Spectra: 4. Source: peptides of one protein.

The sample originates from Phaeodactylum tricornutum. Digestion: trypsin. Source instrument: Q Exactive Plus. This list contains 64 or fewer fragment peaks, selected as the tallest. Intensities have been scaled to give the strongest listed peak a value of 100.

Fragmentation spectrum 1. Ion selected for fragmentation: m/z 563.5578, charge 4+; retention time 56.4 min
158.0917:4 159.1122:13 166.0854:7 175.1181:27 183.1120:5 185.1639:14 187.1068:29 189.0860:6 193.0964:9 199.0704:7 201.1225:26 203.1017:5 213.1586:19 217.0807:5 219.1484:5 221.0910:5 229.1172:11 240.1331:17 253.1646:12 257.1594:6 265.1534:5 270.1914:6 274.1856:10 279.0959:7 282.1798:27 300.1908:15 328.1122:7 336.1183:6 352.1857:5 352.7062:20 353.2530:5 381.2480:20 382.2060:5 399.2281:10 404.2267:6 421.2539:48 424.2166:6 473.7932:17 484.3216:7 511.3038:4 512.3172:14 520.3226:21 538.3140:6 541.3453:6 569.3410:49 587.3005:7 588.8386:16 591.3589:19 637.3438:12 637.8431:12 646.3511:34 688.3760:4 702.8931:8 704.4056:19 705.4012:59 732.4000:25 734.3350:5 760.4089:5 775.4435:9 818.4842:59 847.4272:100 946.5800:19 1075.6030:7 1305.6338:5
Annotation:
m/z 175.1181: y1 +R
m/z 274.1856: y2 +V
m/z 421.2539: y3 +F
m/z 520.3226: y4 +V
m/z 591.3589: y5 +A
m/z 705.4012: y6 +N
m/z 818.4842: y7 +L
m/z 946.5800: y8 +K
m/z 473.7932: y8²⁺
m/z 538.3140: y9²⁺ +E
m/z 588.8386: y10²⁺ +T
m/z 646.3511: y11²⁺ +D
m/z 702.8931: y12²⁺ +L
m/z 760.4089: y13²⁺ +D
m/z 270.1914: b2 +LR
m/z 512.3172: b4 +EL
m/z 569.3410: b5 +G
m/z 732.4000: b6 +Y
m/z 847.4272: b7 +D
m/z 424.2166: b7²⁺
m/z 1305.6338: b11
m/z 158.0917: y1-NH3
m/z 257.1594: y2-NH3
m/z 404.2267: y3-NH3
m/z 688.3760: y6-NH3
m/z 637.3438: y11-H2O²⁺
m/z 637.8431: y11-NH3²⁺
m/z 253.1646: b2-NH3
m/z 382.2060: b3-NH3
m/z 484.3216: a4
m/z 541.3453: a5
m/z 704.4056: a6
m/z 189.0860: DT-CO internal
m/z 193.0964: GY-CO internal
m/z 199.0704: DT-H2O internal
m/z 201.1225: DL-CO internal
m/z 217.0807: DT internal
m/z 221.0910: GY internal
m/z 229.1172: DL internal
m/z 279.0959: YD internal
m/z 336.1183: GYD internal
Possible identities:
#1 LRELGYDLDTEKLNAVFVR	99%

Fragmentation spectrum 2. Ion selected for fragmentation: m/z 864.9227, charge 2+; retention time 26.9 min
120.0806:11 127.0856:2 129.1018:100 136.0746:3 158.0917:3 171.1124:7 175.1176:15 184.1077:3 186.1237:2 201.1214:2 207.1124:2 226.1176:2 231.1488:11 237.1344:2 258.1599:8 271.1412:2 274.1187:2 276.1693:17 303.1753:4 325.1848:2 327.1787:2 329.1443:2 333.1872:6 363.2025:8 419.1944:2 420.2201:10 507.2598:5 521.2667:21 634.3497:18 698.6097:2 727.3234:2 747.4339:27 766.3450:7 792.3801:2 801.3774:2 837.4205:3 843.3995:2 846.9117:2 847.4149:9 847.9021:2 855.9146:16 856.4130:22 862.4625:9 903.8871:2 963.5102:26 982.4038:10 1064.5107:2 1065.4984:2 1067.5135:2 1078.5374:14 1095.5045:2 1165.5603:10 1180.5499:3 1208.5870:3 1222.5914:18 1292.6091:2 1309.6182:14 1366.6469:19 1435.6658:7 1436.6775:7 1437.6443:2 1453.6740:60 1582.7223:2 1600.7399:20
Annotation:
m/z 175.1176: y1 +R
m/z 333.1872: y3 +SA
m/z 521.2667: y5 +TS
m/z 634.3497: y6 +I
m/z 747.4339: y7 +I
m/z 862.4625: y8 +D
m/z 963.5102: y9 +T
m/z 1078.5374: y10 +D
m/z 1165.5603: y11 +S
m/z 1222.5914: y12 +G
m/z 1366.6469: y14 +GS
m/z 1453.6740: y15 +S
m/z 1600.7399: y16 +F
m/z 276.1693: b2 +KF
m/z 363.2025: b3 +S
m/z 420.2201: b4 +G
m/z 507.2598: b5 +S
m/z 766.3450: b8 +GSD
m/z 982.4038: b10 +TD
m/z 1095.5045: b11 +I
m/z 1208.5870: b12 +I
m/z 1309.6182: b13 +T
m/z 158.0917: y1-NH3
m/z 1435.6658: y15-H2O
m/z 1582.7223: y16-H2O
m/z 258.1599: b2-H2O
m/z 1292.6091: b13-NH3
m/z 855.9146: precursor-H2O²⁺
m/z 856.4130: precursor-NH3²⁺
m/z 120.0806: immonium F
m/z 1436.6775: y15-H2O M+1
Possible identities:
#1 KFSGSGSDTDIITSSAR	99%

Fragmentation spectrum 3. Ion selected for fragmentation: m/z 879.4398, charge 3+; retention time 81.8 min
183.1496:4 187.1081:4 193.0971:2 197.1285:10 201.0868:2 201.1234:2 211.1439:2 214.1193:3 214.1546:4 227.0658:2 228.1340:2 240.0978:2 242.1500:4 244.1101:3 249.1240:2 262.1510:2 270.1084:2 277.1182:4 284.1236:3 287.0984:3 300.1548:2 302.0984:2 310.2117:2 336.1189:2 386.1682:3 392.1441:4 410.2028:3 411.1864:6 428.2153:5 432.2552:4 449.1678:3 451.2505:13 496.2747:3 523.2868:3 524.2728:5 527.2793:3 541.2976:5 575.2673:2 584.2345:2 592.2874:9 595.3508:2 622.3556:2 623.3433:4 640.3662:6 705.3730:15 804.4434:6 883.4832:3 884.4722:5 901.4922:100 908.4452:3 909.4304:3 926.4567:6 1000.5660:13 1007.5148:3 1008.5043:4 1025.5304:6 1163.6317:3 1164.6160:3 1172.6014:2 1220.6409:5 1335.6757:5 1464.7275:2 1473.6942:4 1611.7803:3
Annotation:
m/z 262.1510: y2 +SR
m/z 432.2552: y4 +GL
m/z 592.2874: y5 +C[Carbamidomethyl]
m/z 705.3730: y6 +I
m/z 804.4434: y7 +V
m/z 901.4922: y8 +P
m/z 451.2505: y8²⁺
m/z 1000.5660: y9 +V
m/z 1163.6317: y10 +Y
m/z 1220.6409: y11 +G
m/z 1335.6757: y12 +D
m/z 1464.7275: y13 +E
m/z 1611.7803: y14 +F
m/z 242.1500: b2 +QI
m/z 428.2153: b4 +AD
m/z 541.2976: b5 +I
m/z 640.3662: b6 +V
m/z 926.4567: b9 +GND
m/z 1025.5304: b10 +V
m/z 1172.6014: b11 +F
m/z 1473.6942: b14 +EDG
m/z 575.2673: y5-NH3
m/z 883.4832: y8-H2O
m/z 884.4722: y8-NH3
m/z 410.2028: b4-H2O
m/z 411.1864: b4-NH3
m/z 523.2868: b5-H2O
m/z 524.2728: b5-NH3
m/z 622.3556: b6-H2O
m/z 623.3433: b6-NH3
m/z 908.4452: b9-H2O
m/z 909.4304: b9-NH3
m/z 1007.5148: b10-H2O
m/z 1008.5043: b10-NH3
m/z 214.1546: a2
m/z 197.1285: VP internal
m/z 201.1234: LS internal
m/z 249.1240: FE-CO internal
m/z 277.1182: FE internal
m/z 287.0984: GND internal
m/z 300.1548: IAD internal
m/z 302.0984: EDG internal
m/z 310.2117: PVI internal
m/z 336.1189: DGY internal
m/z 386.1682: VGND internal
m/z 392.1441: FED internal
m/z 449.1678: FEDG internal
Possible identities:
#1 QIADIVGNDVFEDGYVPVIC[Carbamidomethyl]GLSR	99%

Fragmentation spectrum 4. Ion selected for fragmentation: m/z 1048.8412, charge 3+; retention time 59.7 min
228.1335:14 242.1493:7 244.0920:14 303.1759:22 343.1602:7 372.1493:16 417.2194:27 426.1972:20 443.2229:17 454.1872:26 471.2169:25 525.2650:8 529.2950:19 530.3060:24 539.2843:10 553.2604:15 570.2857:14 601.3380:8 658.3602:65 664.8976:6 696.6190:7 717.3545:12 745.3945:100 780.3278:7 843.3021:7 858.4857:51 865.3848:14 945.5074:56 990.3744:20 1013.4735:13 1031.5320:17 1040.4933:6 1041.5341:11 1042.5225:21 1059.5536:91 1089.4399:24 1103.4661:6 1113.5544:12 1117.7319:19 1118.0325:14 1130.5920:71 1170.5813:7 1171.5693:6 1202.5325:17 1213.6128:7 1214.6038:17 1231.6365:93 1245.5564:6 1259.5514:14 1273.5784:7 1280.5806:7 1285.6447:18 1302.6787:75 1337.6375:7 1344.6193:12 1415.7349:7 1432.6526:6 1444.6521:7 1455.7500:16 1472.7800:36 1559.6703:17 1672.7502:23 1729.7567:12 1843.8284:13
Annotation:
m/z 303.1759: y3 +GAR
m/z 417.2194: y4 +N
m/z 530.3060: y5 +L
m/z 601.3380: y6 +A
m/z 658.3602: y7 +G
m/z 745.3945: y8 +S
m/z 858.4857: y9 +L
m/z 945.5074: y10 +S
m/z 1059.5536: y11 +N
m/z 1130.5920: y12 +A
m/z 1231.6365: y13 +T
m/z 1302.6787: y14 +A
m/z 1415.7349: y15 +L
m/z 1472.7800: y16 +G
m/z 1214.6038: y24²⁺
m/z 1337.6375: y26²⁺ +VF
m/z 372.1493: b4
m/z 471.2169: b5 +V
m/z 570.2857: b6 +V
m/z 717.3545: b7 +F
m/z 1202.5325: b11
m/z 1444.6521: b13 +QN
m/z 1559.6703: b14 +D
m/z 780.3278: b14²⁺
m/z 1672.7502: b15 +L
m/z 1729.7567: b16 +G
m/z 865.3848: b16²⁺
m/z 1041.5341: y11-H2O
m/z 1042.5225: y11-NH3
m/z 1113.5544: y12-NH3
m/z 1213.6128: y13-H2O
m/z 1285.6447: y14-NH3
m/z 1455.7500: y16-NH3
m/z 454.1872: b5-NH3
m/z 553.2604: b6-NH3
m/z 443.2229: a5
m/z 228.1335: LN internal
m/z 242.1493: GLA internal
m/z 244.0920: EN internal
m/z 343.1602: ENV internal
Possible identities:
#1 GAENVVFSTHC[Carbamidomethyl]QNDLGLATANSLSGALNGAR	99%

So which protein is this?
2-isopropylmalate synthase (PTTT1_LOCUS46617, A0A8J9SG73).

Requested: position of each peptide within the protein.
QIADIVGNDVFEDGYVPVICGLSR (145-168), GAENVVFSTHCQNDLGLATANSLSGALNGAR (287-317), LRELGYDLDTEKLNAVFVR (449-467), KFSGSGSDTDIITSSAR (601-617).

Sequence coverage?
Coverage by residue: 91 of 663 (14%).